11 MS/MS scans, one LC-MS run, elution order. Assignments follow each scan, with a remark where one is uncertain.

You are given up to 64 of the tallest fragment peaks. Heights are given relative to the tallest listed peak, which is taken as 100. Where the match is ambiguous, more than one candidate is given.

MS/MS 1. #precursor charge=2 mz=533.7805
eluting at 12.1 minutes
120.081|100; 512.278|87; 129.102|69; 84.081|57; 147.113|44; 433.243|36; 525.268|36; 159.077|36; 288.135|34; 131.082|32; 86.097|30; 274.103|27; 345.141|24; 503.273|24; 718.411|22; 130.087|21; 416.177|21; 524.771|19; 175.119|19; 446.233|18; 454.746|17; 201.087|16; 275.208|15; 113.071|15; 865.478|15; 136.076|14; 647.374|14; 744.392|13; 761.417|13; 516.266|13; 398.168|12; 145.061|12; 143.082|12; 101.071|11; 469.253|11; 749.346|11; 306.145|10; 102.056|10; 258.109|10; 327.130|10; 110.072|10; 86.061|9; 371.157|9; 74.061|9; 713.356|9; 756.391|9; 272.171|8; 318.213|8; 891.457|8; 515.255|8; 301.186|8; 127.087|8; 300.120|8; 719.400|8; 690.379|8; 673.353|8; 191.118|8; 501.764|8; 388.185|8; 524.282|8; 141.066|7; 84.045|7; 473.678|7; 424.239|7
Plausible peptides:
- GTFADKEK(carb)K [75%]
- GTFADK(carb)EKK [10%]
Too few site-determining ions to place the modification firmly.
Ion assignments for the first candidate: 74.061: imm(T), 84.045: imm(E-H2O), 84.081: imm(K-NH3), 102.056: imm(E), 120.081: imm(F), 129.102: y1-H2O, 130.087: y1-NH3, 131.082: a2, 141.066: b2-H2O, 147.113: y1, 159.077: b2, 288.135: b3-H2O, 301.186: y2-NH3, 306.145: b3, 318.213: y2, 446.233: y7-NH3^2+, 454.746: y7^2+, 524.771: precursor-H2O^2+, 525.268: precursor-NH3^2+, 673.353: y5-NH3, 690.379: y5, 744.392: y6-NH3, 749.346: b7, 761.417: y6, 891.457: y7-NH3

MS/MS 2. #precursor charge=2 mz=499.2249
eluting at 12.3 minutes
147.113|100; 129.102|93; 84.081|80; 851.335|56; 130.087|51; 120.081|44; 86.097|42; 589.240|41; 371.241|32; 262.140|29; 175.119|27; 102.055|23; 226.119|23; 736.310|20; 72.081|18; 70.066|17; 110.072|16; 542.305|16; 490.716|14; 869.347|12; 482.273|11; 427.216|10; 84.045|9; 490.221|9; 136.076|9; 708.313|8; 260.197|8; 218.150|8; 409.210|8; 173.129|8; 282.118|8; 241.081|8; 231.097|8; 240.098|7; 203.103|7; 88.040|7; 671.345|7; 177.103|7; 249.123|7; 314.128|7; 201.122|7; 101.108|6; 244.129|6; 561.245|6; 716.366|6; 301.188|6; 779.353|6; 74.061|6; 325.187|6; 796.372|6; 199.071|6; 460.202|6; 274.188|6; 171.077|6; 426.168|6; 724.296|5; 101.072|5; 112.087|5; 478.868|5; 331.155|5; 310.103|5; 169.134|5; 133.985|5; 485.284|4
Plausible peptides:
- (carb)-MREEFDK [85%]
- something else [15%]
Chemical formula: C41H64N12O15S; Calculated monoisotopic mass: 996.4335 Da; Error: +1.8 ppm; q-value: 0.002
Ion assignments: 84.045: imm(E-H2O), 84.081: imm(K-NH3), 88.040: imm(D), 101.108: imm(K), 102.055: imm(E), 112.087: imm(R-NH3), 120.081: imm(F), 129.102: y1-H2O, 130.087: y1-NH3, 147.113: y1, 244.129: y2-H2O, 262.140: y2, 314.128: b2-NH3, 331.155: b2, 409.210: y3, 426.168: b6^2+, 460.202: b3, 490.221: precursor-H2O^2+, 490.716: precursor-NH3^2+, 561.245: a4, 589.240: b4, 708.313: a5, 736.310: b5, 851.335: b6

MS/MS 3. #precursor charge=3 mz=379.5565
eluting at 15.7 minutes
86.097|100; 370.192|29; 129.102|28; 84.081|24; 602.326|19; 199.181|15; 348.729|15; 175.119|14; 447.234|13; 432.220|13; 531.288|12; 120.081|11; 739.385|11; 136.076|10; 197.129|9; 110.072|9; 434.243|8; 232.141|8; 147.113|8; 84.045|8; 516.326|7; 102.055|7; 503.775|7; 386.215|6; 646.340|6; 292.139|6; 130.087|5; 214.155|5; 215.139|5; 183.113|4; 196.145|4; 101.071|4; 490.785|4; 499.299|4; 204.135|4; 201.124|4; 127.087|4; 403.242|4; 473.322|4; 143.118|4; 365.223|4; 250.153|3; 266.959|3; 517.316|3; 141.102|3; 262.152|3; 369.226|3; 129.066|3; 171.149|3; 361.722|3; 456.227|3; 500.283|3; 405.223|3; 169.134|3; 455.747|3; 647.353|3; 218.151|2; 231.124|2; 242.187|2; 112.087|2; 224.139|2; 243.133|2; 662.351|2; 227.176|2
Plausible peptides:
- LIK(carb)HAVQER [55%]
- (carb)-LIKHAVQER [30%]
- something else [15%]
Too few site-determining ions to place the modification firmly.
Ion assignments for the first candidate: 84.045: imm(E-H2O), 86.097: imm(L/I), 101.071: imm(Q), 102.055: imm(E), 110.072: imm(H), 112.087: imm(R-NH3), 175.119: y1, 199.181: a2, 227.176: b2, 370.192: y6^2+, 432.220: y3, 447.234: y7-NH3^2+, 455.747: y7^2+, 503.775: y8-NH3^2+, 531.288: y4, 602.326: y5, 739.385: y6

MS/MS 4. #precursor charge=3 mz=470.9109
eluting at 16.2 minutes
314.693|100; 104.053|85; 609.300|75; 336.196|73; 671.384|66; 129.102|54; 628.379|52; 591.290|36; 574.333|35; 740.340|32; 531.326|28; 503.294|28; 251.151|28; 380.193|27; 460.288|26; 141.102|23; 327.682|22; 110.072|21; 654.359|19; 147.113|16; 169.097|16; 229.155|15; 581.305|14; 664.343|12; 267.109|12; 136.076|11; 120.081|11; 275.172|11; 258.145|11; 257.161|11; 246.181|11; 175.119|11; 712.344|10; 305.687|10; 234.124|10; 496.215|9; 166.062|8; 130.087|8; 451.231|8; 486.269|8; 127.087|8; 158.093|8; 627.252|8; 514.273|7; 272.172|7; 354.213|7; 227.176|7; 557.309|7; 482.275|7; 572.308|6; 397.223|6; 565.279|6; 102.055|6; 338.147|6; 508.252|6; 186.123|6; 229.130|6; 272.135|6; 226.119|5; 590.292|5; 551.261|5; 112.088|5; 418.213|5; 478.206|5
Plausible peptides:
- IHEATGMPAGK(carb)QK [90%]
Chemical formula: C59H99N19O19S; Calculated monoisotopic mass: 1409.7085 Da; Error: +1.7 ppm; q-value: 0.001
Ion assignments: 102.055: imm(E), 104.053: imm(M), 110.072: imm(H), 129.102: y1-H2O, 130.087: y1-NH3, 141.102: int(PA-CO), 147.113: y1, 169.097: int(PA), 226.119: b4^2+, 229.130: int(GK(carb)), 251.151: b2, 257.161: y2-H2O, 258.145: y2-NH3, 267.109: int(HE), 275.172: y2, 327.682: y6-NH3^2+, 336.196: y6^2+, 338.147: int(HEA), 380.193: b3, 397.223: int(PAGK(carb)), 451.231: b4, 486.269: y4-NH3, 503.294: y4, 557.309: y5-NH3, 574.333: y5, 581.305: a6, 591.290: b6-H2O, 609.300: b6, 654.359: y6-NH3, 671.384: y6, 712.344: a7, 740.340: b7

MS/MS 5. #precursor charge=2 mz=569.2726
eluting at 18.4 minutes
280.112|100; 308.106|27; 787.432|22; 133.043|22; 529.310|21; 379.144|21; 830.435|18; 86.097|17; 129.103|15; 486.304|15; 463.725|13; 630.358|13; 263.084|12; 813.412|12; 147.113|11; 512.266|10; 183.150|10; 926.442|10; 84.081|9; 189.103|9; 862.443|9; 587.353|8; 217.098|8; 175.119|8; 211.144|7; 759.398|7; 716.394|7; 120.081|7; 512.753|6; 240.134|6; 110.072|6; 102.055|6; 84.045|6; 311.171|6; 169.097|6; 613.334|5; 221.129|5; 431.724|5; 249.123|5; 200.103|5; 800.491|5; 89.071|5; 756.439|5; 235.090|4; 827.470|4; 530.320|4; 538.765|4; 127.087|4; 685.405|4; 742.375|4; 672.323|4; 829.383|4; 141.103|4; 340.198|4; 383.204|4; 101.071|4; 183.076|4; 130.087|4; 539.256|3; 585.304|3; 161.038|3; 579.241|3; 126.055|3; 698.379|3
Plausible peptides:
- C(cam)FAETPNK(carb)K [85%]
- something else [15%]
Chemical formula: C48H76N14O16S; Calculated monoisotopic mass: 1136.5284 Da; Error: +1.9 ppm; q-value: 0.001
Ion assignments: 84.045: imm(E-H2O), 84.081: imm(K-NH3), 102.055: imm(E), 120.081: imm(F), 129.103: y1-H2O, 130.087: y1-NH3, 133.043: a1, 147.113: y1, 280.112: a2, 308.106: b2, 379.144: b3, 383.204: int(PNK(carb)), 529.310: y4, 613.334: y5-NH3, 630.358: y5, 742.375: y6-NH3, 759.398: y6, 813.412: y7-NH3, 830.435: y7

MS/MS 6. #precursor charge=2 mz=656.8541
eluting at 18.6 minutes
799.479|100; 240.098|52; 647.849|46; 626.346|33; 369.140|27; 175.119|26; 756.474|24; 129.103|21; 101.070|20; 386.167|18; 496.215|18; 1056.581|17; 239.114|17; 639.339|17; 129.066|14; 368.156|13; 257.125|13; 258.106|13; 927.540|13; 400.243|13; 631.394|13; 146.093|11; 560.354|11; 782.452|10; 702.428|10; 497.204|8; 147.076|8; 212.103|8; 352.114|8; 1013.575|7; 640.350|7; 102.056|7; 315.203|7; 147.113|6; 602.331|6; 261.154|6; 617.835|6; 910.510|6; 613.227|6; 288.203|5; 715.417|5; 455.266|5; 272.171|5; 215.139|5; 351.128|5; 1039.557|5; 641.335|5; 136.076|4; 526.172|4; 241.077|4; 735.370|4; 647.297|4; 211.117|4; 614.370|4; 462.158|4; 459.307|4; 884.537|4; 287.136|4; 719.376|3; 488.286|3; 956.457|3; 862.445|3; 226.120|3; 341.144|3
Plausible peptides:
- QQEQPAATK(carb)IR [90%]
Chemical formula: C54H93N19O19; Calculated monoisotopic mass: 1311.6895 Da; Error: +3.1 ppm; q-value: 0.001
Ion assignments: 101.070: a1, 102.056: imm(E), 175.119: y1, 226.120: int(QP), 239.114: b2-H2O, 240.098: b2-NH3, 257.125: b2, 258.106: int(QE), 288.203: y2, 368.156: b3-H2O, 369.140: b3-NH3, 386.167: b3, 400.243: y7^2+, 455.266: y8-H2O^2+, 459.307: y3, 496.215: b4-H2O, 497.204: b4-NH3, 560.354: y4, 631.394: y5, 647.849: precursor-H2O^2+, 702.428: y6, 782.452: y7-NH3, 799.479: y7, 910.510: y8-NH3, 927.540: y8, 1039.557: y9-NH3, 1056.581: y9

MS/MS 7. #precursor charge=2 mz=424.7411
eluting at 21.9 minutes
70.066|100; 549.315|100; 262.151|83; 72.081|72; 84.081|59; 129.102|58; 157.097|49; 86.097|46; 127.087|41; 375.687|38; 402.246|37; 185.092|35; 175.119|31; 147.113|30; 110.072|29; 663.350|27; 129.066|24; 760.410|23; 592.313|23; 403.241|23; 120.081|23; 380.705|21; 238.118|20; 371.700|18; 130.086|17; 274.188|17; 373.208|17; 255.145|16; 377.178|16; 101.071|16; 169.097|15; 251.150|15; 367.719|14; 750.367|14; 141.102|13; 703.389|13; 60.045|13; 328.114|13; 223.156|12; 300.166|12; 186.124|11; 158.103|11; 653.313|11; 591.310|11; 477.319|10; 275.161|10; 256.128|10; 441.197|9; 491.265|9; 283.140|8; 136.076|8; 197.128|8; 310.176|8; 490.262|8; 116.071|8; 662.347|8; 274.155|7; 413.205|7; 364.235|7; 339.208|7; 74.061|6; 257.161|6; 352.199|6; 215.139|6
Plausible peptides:
- AGK(carb)FQVR [85%]
- something else [15%]
Chemical formula: C37H61N13O10; Calculated monoisotopic mass: 847.4664 Da; Error: +1.4 ppm; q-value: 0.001
Ion assignments: 72.081: imm(V), 101.071: a2, 120.081: imm(F), 129.066: b2, 175.119: y1, 257.161: y2-NH3, 274.188: y2, 275.161: y4^2+, 283.140: b3-NH3, 300.166: b3, 352.199: y5-NH3^2+, 380.705: y6-NH3^2+, 402.246: y3, 549.315: y4, 703.389: y5-NH3, 760.410: y6-NH3

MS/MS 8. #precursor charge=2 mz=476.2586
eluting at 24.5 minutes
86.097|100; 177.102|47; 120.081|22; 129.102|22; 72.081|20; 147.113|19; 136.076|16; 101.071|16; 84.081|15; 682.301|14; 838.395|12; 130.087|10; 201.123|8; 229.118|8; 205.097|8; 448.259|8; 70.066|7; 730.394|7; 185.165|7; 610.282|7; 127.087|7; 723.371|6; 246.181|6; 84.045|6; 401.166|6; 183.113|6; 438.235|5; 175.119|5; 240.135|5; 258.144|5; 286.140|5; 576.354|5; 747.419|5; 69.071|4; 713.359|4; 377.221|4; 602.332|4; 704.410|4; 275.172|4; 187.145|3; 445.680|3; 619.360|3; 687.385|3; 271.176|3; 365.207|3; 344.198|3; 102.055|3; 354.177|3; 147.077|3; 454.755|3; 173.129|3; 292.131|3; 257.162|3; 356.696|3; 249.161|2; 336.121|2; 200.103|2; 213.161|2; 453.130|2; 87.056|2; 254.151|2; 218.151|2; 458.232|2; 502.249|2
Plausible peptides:
- GFQK(carb)AMVK [90%]
Chemical formula: C42H70N12O11S; Calculated monoisotopic mass: 950.5008 Da; Error: +2.0 ppm; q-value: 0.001
Ion assignments: 72.081: imm(V), 84.045: imm(Q-NH3), 84.081: imm(K-NH3), 101.071: imm(Q), 120.081: imm(F), 129.102: y1-H2O, 130.087: y1-NH3, 147.113: y1, 177.102: a2, 205.097: b2, 246.181: y2, 377.221: y3, 448.259: y4, 602.332: y5-NH3, 619.360: y5, 730.394: y6-NH3, 747.419: y6

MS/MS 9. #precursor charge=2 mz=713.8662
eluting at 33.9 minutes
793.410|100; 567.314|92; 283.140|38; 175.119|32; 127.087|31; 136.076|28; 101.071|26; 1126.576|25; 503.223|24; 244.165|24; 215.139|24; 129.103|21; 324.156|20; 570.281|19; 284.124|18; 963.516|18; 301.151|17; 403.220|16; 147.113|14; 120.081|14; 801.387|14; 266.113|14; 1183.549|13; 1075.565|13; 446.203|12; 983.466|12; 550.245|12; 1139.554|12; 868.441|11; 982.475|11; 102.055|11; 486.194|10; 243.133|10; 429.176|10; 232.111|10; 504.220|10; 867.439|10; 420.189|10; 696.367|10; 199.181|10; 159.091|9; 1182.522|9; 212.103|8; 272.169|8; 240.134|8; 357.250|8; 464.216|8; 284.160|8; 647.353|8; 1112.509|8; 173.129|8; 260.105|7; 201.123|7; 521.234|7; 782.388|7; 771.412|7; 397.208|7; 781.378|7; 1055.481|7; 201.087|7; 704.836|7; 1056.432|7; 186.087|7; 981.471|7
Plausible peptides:
- EK(carb)YGIPEPPEPK [80%]
- (carb)-EKYGIPEPPEPK [10%]
Too few site-determining ions to place the modification firmly.
Ion assignments for the first candidate: 102.055: a1, 129.103: y1-H2O, 136.076: imm(Y), 147.113: y1, 244.165: y2, 283.140: b2-H2O, 284.124: b2-NH3, 301.151: b2, 324.156: int(PEP), 397.208: y7^2+, 446.203: b3-H2O, 464.216: b3, 503.223: b4-H2O, 521.234: b4, 567.314: y5, 793.410: y7, 963.516: y9, 1126.576: y10

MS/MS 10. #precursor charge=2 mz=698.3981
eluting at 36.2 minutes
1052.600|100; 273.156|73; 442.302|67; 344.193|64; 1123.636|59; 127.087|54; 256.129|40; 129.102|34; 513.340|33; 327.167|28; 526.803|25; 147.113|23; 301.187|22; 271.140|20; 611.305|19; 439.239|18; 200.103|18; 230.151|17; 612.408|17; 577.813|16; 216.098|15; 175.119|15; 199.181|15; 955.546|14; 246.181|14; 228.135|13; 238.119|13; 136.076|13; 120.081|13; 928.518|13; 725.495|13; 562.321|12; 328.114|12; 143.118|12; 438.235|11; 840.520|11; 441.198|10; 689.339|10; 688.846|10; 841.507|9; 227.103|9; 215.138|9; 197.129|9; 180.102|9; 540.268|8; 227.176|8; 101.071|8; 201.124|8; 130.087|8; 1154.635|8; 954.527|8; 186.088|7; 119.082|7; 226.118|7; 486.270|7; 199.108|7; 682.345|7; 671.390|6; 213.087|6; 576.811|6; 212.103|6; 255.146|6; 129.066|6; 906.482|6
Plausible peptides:
- TK(carb)APDDLVAPVVK [90%]
Chemical formula: C62H106N16O20; Calculated monoisotopic mass: 1394.7769 Da; Error: +3.4 ppm; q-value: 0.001
Ion assignments: 129.102: y1-H2O, 130.087: y1-NH3, 147.113: y1, 197.129: int(PV), 213.087: int(PD), 246.181: y2, 255.146: b2-H2O, 256.129: b2-NH3, 273.156: b2, 327.167: b3-NH3, 328.114: int(PDD), 344.193: b3, 441.198: int(PDDL), 442.302: y4, 513.340: y5, 526.803: y10^2+, 540.268: int(PDDLV), 562.321: y11^2+, 611.305: int(PDDLVA), 612.408: y6, 725.495: y7, 840.520: y8, 955.546: y9, 1052.600: y10, 1123.636: y11

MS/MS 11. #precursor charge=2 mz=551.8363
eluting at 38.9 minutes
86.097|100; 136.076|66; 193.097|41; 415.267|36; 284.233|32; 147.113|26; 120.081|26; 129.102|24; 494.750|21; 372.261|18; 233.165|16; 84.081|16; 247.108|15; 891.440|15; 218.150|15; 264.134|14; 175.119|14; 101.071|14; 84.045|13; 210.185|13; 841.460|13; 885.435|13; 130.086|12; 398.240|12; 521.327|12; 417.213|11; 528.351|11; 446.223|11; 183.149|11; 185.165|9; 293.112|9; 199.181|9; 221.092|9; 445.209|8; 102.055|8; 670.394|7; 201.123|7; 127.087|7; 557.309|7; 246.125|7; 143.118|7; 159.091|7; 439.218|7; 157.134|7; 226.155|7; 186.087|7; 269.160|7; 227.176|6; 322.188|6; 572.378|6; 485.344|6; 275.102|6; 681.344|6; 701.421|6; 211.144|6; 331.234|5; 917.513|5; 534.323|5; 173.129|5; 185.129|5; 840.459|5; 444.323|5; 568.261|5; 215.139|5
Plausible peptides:
- QYGLILPK(carb)K [40%]
- something else [60%]
Ion assignments: 84.045: imm(Q-NH3), 84.081: imm(K-NH3), 86.097: imm(L/I), 101.071: a1, 129.102: y1-H2O, 130.086: y1-NH3, 136.076: imm(Y), 147.113: y1, 264.134: a2, 275.102: b2-NH3, 398.240: y3-NH3, 415.267: y3, 445.209: b4-NH3, 528.351: y4, 557.309: b5-H2O, 670.394: b6-H2O

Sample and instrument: Sample origin: Homo sapiens. Proteins were subjected to digestion with trypsin. Data were collected with HCD fragmentation on Q Exactive HF.